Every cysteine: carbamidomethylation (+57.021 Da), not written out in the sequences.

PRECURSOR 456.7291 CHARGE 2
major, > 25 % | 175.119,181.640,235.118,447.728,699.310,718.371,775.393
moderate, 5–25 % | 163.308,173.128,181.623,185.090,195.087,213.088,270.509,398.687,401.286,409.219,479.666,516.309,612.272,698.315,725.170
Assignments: y(1) = 175.119 | y(3) = 401.286 | y(4) = 516.309 | y(6) = 718.371 | y(7) = 775.393 | b(2) = 195.087 | precursor-H2O²⁺ = 447.728
Peptide: HGSDDIIR
Posterior probability: 99%
Molecular formula: C37H61N13O14; Calculated monoisotopic mass: 911.4461 Da; Precursor mass error: -2.7 ppm; Intensity explained: 48%; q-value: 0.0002; Protein match: Mitochondrial intermembrane space cysteine motif-containing protein MIX23 (MIX23, P38162); Observed mass: 911.444 Da; Stretches of unproven order: S3-D4

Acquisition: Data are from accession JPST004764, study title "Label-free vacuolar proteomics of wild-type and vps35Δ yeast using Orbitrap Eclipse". The sample originates from Saccharomyces cerevisiae. Vacuole isolation from stationary-phase cells; digestion with the Preomics iST kit; label-free DDA on an Orbitrap Eclipse with FAIMS (-45/-65 V); Proteome Discoverer search against UniProt yeast, 1% FDR. Proteolysis: trypsin. Fragmentation by HCD; spectra measured on Orbitrap Eclipse.